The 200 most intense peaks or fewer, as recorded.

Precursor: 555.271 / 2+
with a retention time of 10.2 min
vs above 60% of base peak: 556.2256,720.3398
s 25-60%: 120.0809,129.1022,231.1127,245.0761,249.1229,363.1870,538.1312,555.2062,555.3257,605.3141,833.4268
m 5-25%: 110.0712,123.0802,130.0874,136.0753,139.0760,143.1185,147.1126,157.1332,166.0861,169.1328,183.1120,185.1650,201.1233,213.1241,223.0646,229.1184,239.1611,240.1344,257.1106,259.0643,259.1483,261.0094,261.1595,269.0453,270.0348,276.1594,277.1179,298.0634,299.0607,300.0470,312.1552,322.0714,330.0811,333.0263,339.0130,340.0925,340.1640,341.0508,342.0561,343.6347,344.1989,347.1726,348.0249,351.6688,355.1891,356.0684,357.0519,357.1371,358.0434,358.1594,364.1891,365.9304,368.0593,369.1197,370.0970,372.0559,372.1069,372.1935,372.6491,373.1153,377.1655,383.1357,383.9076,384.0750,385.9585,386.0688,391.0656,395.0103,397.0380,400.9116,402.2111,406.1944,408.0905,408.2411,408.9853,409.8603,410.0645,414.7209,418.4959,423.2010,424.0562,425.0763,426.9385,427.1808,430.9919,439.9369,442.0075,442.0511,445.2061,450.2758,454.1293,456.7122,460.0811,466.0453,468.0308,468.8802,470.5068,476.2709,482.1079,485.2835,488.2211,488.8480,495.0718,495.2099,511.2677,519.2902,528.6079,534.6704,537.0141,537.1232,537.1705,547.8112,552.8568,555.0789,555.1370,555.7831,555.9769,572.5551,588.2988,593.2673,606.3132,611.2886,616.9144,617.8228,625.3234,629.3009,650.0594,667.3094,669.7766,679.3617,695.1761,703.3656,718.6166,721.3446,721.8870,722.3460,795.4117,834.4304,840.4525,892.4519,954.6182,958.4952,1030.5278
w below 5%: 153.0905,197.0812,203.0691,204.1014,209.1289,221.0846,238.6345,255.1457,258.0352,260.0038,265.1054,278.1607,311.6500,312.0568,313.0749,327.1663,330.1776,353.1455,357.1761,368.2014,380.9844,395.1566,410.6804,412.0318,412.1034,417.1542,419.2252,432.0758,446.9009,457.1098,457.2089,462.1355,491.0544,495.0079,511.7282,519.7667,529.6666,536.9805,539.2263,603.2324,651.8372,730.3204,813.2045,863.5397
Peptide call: EFIDELSEK [99%]
Molecular formula: C49H76N10O19
Matched intensity: 23%
Bonds covered: 6 of 8
Protein match: SD07787p (Mipep, Q8T8Q1)
Organism: Drosophila melanogaster
Measured neutral mass: 1108.527 Da
Fragment annotation:
147.1126	y1
363.1870	y3
476.2709	y4
605.3141	y5
720.3398	y6
833.4268	y7
277.1179	b2
129.1022	y1-H2O
130.0874	y1-NH3
351.6688	y6-H2O²⁺
372.1935	b3-H2O
249.1229	a2
358.1594	int(IDE)
120.0809	imm. F
364.1891	y3+i
606.3132	y5+i
721.3446	y6+i
722.3460	y6+2i
834.4304	y7+i

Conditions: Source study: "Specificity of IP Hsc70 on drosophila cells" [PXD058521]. Taxon: Drosophila melanogaster. Experimental condition: material: cells. The peptides come from proteins digested with trypsin. Acquisition details: instrument Q Exactive HF, fragmentation HCD.